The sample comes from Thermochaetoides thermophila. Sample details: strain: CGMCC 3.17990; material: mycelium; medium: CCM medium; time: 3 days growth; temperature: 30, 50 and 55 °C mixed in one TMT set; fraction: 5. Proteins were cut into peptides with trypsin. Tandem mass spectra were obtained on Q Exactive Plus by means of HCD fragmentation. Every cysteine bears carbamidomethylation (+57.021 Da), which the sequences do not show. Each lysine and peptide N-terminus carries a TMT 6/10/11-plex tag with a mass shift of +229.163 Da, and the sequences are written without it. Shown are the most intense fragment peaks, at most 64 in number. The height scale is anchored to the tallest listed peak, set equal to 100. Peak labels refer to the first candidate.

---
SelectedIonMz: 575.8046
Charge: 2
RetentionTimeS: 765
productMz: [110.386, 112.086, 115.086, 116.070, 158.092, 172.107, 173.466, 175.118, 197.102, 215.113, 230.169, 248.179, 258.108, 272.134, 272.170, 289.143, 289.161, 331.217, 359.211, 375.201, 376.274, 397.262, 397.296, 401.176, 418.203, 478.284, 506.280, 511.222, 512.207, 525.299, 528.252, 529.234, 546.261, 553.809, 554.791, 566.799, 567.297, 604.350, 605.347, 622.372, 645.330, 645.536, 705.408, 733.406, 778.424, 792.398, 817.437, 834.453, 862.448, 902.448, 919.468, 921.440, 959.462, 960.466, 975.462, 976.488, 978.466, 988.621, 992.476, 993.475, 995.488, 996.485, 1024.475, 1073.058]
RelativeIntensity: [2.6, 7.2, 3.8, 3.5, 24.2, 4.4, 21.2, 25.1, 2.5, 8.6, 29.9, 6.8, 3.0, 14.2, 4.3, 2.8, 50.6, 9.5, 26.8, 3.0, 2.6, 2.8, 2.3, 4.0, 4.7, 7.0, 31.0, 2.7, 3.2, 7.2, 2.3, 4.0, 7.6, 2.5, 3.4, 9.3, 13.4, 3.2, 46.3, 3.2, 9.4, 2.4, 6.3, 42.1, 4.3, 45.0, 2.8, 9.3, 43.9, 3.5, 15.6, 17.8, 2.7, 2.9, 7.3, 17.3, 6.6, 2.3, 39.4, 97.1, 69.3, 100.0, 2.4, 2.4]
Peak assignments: y1+ +R at 175.118, y3+ +GG at 289.161, y4+ +E at 418.203, y5+ +Q at 546.261, y6+ +V at 645.330, y7+ +F at 792.398, b1+ +E at 359.211, b2+ +F at 506.280, b3+ +V at 605.347, b4+ +Q at 733.406, b5+ +E at 862.448, b6+ +G at 919.468, b7+ +G at 976.488, y1-NH3+ at 158.092, y2-NH3+ at 215.113, y3-NH3+ at 272.134, y4-NH3+ at 401.176, y5-H2O+ at 528.252, y5-NH3+ at 529.234, b6-NH3+ at 902.448, b7-NH3+ at 959.462, a1+ at 331.217, a2+ at 478.284, a4+ at 705.408, a5+ at 834.453, parent-H2O++ at 566.799, parent-NH3++ at 567.297, int QE at 258.108, int FVQ at 375.201, R-NH3 immonium at 112.086, intact tag at 230.169, b7-NH3+ isotope at 960.466
Top hit: EFVQEGGR, probability 99%
Modified residues: only the fixed ones
Bonds covered: 7 of 7
Protein match: NADH:flavin oxidoreductase/NADH oxidase N-terminal domain-containing protein (CTHT_0052870, G0SDS9)
Protein positions: 365-372
Protein's organism: Chaetomium thermophilum
Order not shown by the fragments: none